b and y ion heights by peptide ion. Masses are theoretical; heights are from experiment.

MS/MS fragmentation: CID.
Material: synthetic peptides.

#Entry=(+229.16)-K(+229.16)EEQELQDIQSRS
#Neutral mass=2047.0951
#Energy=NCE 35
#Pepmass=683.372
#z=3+
294.2177(2) b1 2+,349.1830(2) y3,358.7390(7) b2 2+,423.2603(11) b3 2+,477.2416(3) y4,487.2896(11) b4 2+,
538.2725(10) y9 2+,551.8109(38) b5 2+,587.4281(1) b1,590.3256(38) y5,608.3529(20) b6 2+,672.3822(7) b7 2+,
705.3526(7) y6,716.4707(1) b2,729.8957(100) b8 2+,731.3444(2) y12 2+,786.4377(10) b9 2+,833.4112(9) y7,
845.5133(2) b3,850.4670(11) b10 2+,893.9830(3) b11 2+,946.4952(32) y8,973.5718(2) b4,1075.5378(4) y9,
1102.6145(2) b5,1203.5964(3) y10,1215.6985(1) b6,1332.6390(2) y11

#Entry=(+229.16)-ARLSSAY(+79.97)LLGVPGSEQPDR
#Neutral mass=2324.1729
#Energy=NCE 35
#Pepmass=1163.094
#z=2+
387.1987(2) y3,457.3084(3) b2,515.2573(8) y4,570.3925(2) b3,644.2998(2) y5,657.4245(3) b4,
731.3318(8) y6,744.4565(1) b5,788.3533(3) y7,791.3691(1) y14 2+,797.9314(1) b13 2+,815.4937(3) b6,
834.8851(3) y15 2+,841.4474(4) b14 2+,878.4011(2) y16 2+,885.4061(100) y8,969.9980(4) b16 2+,984.4745(9) y9,
1012.9937(5) y18 2+,1018.5244(2) b17 2+,1041.4960(21) y10,1058.5233(8) b7,1076.0378(4) b18 2+,1154.5801(13) y11,
1171.6074(2) b8,1267.6641(5) y12,1284.6914(17) b9,1341.7129(9) b10,1440.7814(73) b11,1510.6937(2) y13,
1537.8341(4) b12,1581.7308(3) y14,1594.8556(4) b13,1668.7629(2) y15,1755.7949(3) y16,1810.9302(7) b15,
1868.8790(2) y17,1938.9888(7) b16

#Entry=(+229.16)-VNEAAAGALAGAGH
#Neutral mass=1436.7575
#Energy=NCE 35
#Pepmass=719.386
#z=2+
213.0982(14) y2,284.1353(10) y3,329.2386(9) b1,341.1568(38) y4,412.1939(36) y5,443.2816(7) b2,
525.2780(20) y6,572.3242(27) b3,596.3151(6) y7,643.3613(44) b4,653.3365(15) y8,724.3737(11) y9,
785.4355(40) b6,795.4108(8) y10,842.4570(31) b7,866.4479(13) y11,913.4941(95) b8,995.4905(3) y12,
1026.5781(81) b9,1097.6152(89) b10,1109.5334(14) y13,1154.6367(36) b11,1225.6738(74) b12,1282.6953(100) b13

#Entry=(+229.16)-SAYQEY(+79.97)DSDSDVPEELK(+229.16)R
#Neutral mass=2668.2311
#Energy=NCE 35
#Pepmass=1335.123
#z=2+
388.2393(1) b2,532.3768(2) y2,551.3027(6) b3,645.4609(8) y3,651.3668(2) y9 2+,679.3613(6) b4,
774.5035(10) y4,808.4039(12) b5,809.9097(3) y12 2+,903.5461(2) y5,1000.5989(61) y6,1051.4335(5) b6,
1099.6672(100) y7,1141.5068(1) y16 2+,1166.4604(47) b7,1177.0254(4) y17 2+,1214.6942(5) y8,1248.0670(7) b17 2+,
1253.4924(6) b8,1301.7262(59) y9,1368.5194(42) b9,1416.7532(3) y10,1455.5514(3) b10,1503.7853(43) y11,
1570.5784(49) b11,1618.8121(3) y12,1669.6469(25) b12,1861.8418(3) y13,1895.7422(3) b14

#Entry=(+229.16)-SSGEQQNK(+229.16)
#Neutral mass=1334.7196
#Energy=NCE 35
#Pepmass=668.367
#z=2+
317.2022(16) b1,376.2757(34) y1,404.2343(20) b2,461.2557(5) b3,490.3187(17) y2,510.2696(12) y7 2+,
590.2983(100) b4,618.3773(37) y3,718.3569(23) b5,746.4358(36) y4,846.4155(13) b6,875.4784(5) y5,
932.4999(35) y6,960.4584(22) b7,1019.5319(38) y7

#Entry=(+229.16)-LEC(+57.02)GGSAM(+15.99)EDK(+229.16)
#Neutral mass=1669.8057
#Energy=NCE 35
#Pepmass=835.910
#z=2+
343.2543(12) b1,376.2757(100) y1,463.2285(2) y6 2+,472.2969(29) b2,491.3027(22) y2,520.2500(3) y8 2+,
600.2653(1) y9 2+,620.3453(8) y3,632.3275(12) b3,664.7866(5) y10 2+,689.3490(12) b4,746.3704(12) b5,
767.3807(7) y4,904.4396(14) b7,925.4498(6) y6,982.4713(5) y7,1039.4928(11) y8,1051.4750(6) b8,
1180.5176(16) b9,1199.5234(22) y9,1295.5446(86) b10,1328.5660(19) y10

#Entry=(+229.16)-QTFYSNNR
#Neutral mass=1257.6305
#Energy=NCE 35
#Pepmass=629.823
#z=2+
289.1619(4) y2,327.1537(3) y5 2+,358.2288(81) b1,400.6879(1) y6 2+,403.2048(6) y3,451.2118(4) y7 2+,
459.2765(29) b2,490.2368(41) y4,606.3448(72) b3,653.3002(31) y5,769.4082(79) b4,800.3686(38) y6,
856.4402(29) b5,901.4163(100) y7,970.4832(29) b6,1084.5261(38) b7

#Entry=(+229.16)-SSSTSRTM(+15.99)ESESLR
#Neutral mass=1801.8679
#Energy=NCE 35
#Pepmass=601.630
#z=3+
375.2350(100) y3,591.3097(100) y5,714.8273(100) b11 2+,758.3434(100) b12 2+,814.8854(100) b13 2+

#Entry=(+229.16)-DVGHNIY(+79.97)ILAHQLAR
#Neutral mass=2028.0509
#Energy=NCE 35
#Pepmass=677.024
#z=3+
244.1530(1) y4 2+,246.1561(3) y2,312.6824(5) y5 2+,319.6766(7) b4 2+,345.1971(14) b1,348.2010(2) y6 2+,
359.2401(10) y3,376.6981(100) b5 2+,404.7430(4) y7 2+,433.2401(23) b6 2+,444.2656(7) b2,461.2851(6) y8 2+,
487.2987(14) y4,501.2870(12) b3,554.7549(94) b7 2+,582.7999(16) y9 2+,611.2969(58) b8 2+,624.3576(43) y5,
638.3459(42) b4,639.3419(35) y10 2+,667.8390(56) b9 2+,695.3947(33) y6,696.3634(21) y11 2+,703.3575(6) b10 2+,
752.3889(10) b5,764.8928(1) y12 2+,771.8870(22) b11 2+,793.4036(8) y13 2+,808.4788(28) y7,835.9163(15) b12 2+,
842.9378(6) y14 2+,865.4730(10) b6,892.4583(12) b13 2+,921.5629(19) y8,927.9769(21) b14 2+,1108.5026(3) b7,
1164.5925(15) y9,1221.5867(2) b8,1277.6766(2) y10,1405.7079(2) b10

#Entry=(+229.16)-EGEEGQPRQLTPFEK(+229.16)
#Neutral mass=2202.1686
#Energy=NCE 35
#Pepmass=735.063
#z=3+
359.2128(19) b1,375.2234(10) y4 2+,376.2757(40) y1,416.2343(6) b2,505.3183(17) y2,545.2769(42) b3,
546.3185(6) y7 2+,556.7803(35) b8 2+,620.8096(10) b9 2+,624.3691(4) y8 2+,652.3867(15) y3,672.8955(44) y9 2+,
674.3195(62) b4,677.3516(17) b10 2+,727.8755(8) b11 2+,749.4395(100) y4,765.4355(79) y11 2+,829.9568(69) y12 2+,
849.9361(8) b13 2+,850.4872(33) y5,859.3995(83) b6,894.4781(6) y13 2+,914.4574(42) b14 2+,922.9888(98) y14 2+,
956.4523(2) b7,963.5712(15) y6,1091.6299(10) y7,1344.7837(2) y9,1353.6960(2) b10,1454.7437(8) b11

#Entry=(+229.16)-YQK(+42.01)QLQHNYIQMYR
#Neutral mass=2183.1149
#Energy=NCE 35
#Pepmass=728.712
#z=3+
235.1150(2) y3 2+,299.1443(5) y4 2+,338.1823(8) y2,346.2025(30) b3 2+,355.6863(1) y5 2+,393.2336(8) b1,
410.2318(11) b4 2+,437.2180(1) y6 2+,466.7738(10) b5 2+,469.2228(17) y3,494.2395(3) y7 2+,521.2921(27) b2,
530.8030(3) b6 2+,562.7689(59) y8 2+,597.2814(52) y4,599.3325(26) b7 2+,626.7982(7) y9 2+,656.3540(87) b8 2+,
683.3403(11) y10 2+,691.3976(30) b3,710.3654(57) y5,737.8857(44) b9 2+,747.3695(3) y11 2+,794.4277(34) b10 2+,
819.4562(71) b4,832.4223(5) y12 2+,858.4570(47) b11 2+,873.4287(71) y6,896.4516(3) y13 2+,923.9772(21) b12 2+,
932.5403(48) b5,987.4717(100) y7,1005.5089(20) b13 2+,1060.5989(73) b6,1124.5305(63) y8,1197.6577(2) b7,
1252.5891(17) y9,1365.6732(5) y10